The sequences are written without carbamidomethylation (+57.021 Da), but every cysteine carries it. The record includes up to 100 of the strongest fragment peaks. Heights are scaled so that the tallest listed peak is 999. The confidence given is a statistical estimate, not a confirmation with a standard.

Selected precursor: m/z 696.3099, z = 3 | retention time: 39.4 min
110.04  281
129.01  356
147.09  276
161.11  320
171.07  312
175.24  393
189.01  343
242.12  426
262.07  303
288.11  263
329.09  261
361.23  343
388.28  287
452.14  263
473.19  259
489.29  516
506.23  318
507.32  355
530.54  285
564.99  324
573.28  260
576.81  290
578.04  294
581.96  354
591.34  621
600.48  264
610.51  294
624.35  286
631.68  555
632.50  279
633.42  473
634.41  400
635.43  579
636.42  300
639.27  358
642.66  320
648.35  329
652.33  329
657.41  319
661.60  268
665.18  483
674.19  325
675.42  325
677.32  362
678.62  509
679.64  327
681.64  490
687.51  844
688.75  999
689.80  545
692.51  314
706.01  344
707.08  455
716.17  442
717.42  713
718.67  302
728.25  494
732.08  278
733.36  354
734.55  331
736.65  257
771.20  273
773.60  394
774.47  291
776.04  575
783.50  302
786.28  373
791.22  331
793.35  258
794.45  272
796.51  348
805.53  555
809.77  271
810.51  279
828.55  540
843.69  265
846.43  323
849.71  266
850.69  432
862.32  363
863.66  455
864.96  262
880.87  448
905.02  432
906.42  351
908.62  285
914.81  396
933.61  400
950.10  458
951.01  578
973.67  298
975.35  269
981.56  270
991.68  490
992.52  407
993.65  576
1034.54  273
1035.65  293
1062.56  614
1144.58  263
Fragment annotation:
m/z 175.24: y1
m/z 573.28: y9^2+
m/z 678.62: b6
m/z 880.87: y7
m/z 914.81: y14^2+
m/z 950.10: y15^2+
m/z 993.65: y16^2+
Likeliest peptide: TSAECEQHYTEVYLNSR, 99%
Elemental formula: C87H131N25O33S
Theoretical neutral mass: 2085.9062 Da
Error: +0.8 ppm
Matched intensity: 8%
Bonds covered: 7 of 16
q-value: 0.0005
Protein's organism: Toxoplasma gondii
Measured neutral mass: 2085.908 Da
Residues whose order the peaks leave open: E4-E6, Q7-H8, Y9-T10, E11-S16

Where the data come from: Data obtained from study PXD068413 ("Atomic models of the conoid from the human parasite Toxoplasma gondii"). The sample originates from Toxoplasma gondii. The sample was digested using trypsin. Instrument of acquisition: Orbitrap Eclipse. Fragments were measured at unit resolution, so match them within 0.5 m/z.